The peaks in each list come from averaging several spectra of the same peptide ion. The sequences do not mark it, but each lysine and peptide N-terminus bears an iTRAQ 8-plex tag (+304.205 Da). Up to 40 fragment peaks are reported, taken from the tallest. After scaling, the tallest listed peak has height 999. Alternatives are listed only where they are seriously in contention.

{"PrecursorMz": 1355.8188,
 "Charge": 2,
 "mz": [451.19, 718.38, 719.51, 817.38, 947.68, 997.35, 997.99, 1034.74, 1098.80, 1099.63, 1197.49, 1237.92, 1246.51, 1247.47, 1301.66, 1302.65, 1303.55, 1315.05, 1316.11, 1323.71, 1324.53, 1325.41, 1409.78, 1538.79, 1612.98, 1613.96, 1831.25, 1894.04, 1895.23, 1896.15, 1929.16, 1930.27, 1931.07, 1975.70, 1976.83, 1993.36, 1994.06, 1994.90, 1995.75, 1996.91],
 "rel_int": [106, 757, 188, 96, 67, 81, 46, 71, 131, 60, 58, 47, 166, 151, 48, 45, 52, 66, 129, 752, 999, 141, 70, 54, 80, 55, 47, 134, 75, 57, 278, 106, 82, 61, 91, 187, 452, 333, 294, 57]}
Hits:
1. KM[+15.9949]VDVLVEQNIVPGIK | 0.90
Chemical formula: C101[13C]21H212N29[15N]3O33S
Matched intensity: 34%
Bond coverage: 7 of 15
Assignments: 451.19 (y1); 718.38 (y4); 719.51 (y4 13C); 817.38 (y5); 947.68 (b11^2); 997.35 (b12^2); 1098.80 (b4); 1099.63 (b4 13C); 1197.49 (b5); 1301.66 (y9); 1302.65 (y9 13C); 1409.78 (b7); 1538.79 (b8); 1612.98 (y12); 1613.96 (y12 13C); 1894.04 (b11); 1895.23 (b11 13C); 1993.36 (b12)

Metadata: Material from Arabidopsis thaliana was analysed. MS/MS fragmentation: CID. MS2 resolution: low (0.5 m/z tolerance).